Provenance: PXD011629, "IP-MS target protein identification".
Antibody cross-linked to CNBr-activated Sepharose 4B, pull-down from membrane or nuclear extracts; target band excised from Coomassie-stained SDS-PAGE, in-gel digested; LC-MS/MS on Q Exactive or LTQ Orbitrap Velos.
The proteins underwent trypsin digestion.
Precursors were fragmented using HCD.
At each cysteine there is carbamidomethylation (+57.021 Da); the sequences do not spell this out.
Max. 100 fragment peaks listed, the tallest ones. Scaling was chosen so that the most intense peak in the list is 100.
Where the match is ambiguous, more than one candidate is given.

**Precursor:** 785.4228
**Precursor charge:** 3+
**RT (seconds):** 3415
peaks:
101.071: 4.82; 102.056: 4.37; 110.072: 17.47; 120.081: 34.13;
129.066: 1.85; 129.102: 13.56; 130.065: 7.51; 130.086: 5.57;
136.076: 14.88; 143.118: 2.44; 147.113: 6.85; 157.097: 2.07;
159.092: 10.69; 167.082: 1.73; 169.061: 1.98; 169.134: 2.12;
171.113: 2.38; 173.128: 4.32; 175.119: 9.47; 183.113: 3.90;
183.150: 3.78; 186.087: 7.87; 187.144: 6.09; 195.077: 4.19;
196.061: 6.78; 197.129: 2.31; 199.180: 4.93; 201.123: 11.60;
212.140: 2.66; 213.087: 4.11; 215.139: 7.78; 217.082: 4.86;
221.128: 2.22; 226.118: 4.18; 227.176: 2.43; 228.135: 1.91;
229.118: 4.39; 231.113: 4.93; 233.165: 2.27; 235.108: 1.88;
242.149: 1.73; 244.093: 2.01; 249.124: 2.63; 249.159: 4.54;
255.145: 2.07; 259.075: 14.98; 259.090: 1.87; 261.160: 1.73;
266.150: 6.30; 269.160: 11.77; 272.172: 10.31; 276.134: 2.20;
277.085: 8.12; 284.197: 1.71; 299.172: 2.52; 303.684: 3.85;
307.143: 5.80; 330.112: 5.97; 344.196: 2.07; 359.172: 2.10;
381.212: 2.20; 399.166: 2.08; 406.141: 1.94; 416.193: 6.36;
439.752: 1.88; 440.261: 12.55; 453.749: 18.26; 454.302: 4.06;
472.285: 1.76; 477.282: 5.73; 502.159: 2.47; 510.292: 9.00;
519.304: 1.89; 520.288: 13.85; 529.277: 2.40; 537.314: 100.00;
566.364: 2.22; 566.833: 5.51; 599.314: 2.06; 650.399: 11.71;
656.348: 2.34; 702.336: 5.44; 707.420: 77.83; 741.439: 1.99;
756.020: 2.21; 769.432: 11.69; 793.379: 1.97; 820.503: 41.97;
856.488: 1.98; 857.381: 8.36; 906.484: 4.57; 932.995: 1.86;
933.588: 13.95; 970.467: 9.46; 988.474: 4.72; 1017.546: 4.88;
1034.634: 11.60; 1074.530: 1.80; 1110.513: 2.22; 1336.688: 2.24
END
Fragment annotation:
175.12	y1 +R
272.17	y2 +P
440.26	y4 +PA
537.31	y5 +P
269.16	y5++
650.40	y6 +I
707.42	y7 +G
820.50	y8 +I
933.59	y9 +L
1034.63	y10 +T
277.09	b2 +EM(ox)
988.47	b9
255.15	y2-NH3
520.29	y5-NH3
213.09	b2-CH4SO
259.08	b2-H2O
330.11	b3-H2O
502.16	b5-H2O
857.38	b8-H2O
970.47	b9-H2O
702.34	b13-H2O++
102.06	a1
129.07	int AG
143.12	int LG-CO
171.11	int LG
186.09	int GQ
187.14	int TL-CO
197.13	int TL-H2O
199.18	int LL-CO
215.14	int TL
221.13	int FT-CO
227.18	int LL
231.11	int FT-H2O
244.09	int AGD
249.12	int FT
266.15	int PPA
276.13	int QF
284.20	int LLG
299.17	int LGQ
101.07	imm(Q)
120.08	imm(F)
Leading candidate: EM(ox)AGDNKLLGQFTLIGIPPAPR
Est. probability: 99%
Mods: oxidation on M2
Molecular formula: C105H172N28O31S
Precursor error: +0.1 ppm
Cleavages seen: 11 of 21
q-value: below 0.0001
Protein match: Stress-70 protein, mitochondrial (HSPA9, P38646)
Protein positions: 492-513
Species: Homo sapiens
Order not shown by the fragments: E1-M2, A3-L9, G10-F12, P19-A20